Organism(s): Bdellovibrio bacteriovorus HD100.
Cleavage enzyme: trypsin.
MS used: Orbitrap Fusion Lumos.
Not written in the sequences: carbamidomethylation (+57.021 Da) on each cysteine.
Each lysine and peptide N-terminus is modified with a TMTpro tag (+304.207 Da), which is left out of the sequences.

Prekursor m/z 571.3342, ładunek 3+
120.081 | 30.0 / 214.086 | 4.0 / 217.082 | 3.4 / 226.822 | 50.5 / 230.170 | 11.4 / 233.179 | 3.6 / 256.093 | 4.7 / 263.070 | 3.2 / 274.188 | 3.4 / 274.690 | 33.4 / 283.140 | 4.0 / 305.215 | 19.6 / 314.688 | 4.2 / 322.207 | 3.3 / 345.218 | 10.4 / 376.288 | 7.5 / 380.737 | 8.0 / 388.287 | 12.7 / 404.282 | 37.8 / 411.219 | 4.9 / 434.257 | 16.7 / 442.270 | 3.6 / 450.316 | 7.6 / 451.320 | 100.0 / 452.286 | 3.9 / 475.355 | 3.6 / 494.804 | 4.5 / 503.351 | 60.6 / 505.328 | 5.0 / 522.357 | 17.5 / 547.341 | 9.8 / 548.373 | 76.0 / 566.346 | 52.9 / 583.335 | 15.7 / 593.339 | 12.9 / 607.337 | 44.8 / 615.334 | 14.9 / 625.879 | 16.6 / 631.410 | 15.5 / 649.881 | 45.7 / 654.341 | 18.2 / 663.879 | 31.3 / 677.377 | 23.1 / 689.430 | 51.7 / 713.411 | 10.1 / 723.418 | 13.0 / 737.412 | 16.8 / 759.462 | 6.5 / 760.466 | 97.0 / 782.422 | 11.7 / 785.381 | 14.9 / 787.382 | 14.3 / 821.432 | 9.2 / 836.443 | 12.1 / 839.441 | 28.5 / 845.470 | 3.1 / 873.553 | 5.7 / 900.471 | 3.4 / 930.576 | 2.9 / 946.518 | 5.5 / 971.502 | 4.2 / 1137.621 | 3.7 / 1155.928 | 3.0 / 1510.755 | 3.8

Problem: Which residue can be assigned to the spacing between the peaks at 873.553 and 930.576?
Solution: The gap comes to 57.023. The residue that fits is glycine (G), residue mass 57.021.

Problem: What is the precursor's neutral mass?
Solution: Neutral mass: 1710.981 Da; formula: (m/z − 1.00728) × 3.

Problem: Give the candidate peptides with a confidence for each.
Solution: VVWAIGSEDK
Chance of being right: 99%

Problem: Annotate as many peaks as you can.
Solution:
- 451.320: y1
- 760.466: b4
- 503.351: b2
- 566.346: y2
- 689.430: b3
- 404.282: b1
- 839.441: y5
- 677.377: y3-H2O
- 305.215: tag ion
- 782.422: y4
- 821.432: y5-H2O
- 376.288: a1
- 873.553: b5
- 411.219: y5-H2O 2+
- 475.355: a2
- 217.082: int. SE
- 930.576: b6

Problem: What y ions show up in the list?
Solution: y1, y2, y4 and y5.

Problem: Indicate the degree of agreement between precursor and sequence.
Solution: m/z calculated: 571.3340. Resulting error: +0.4 ppm.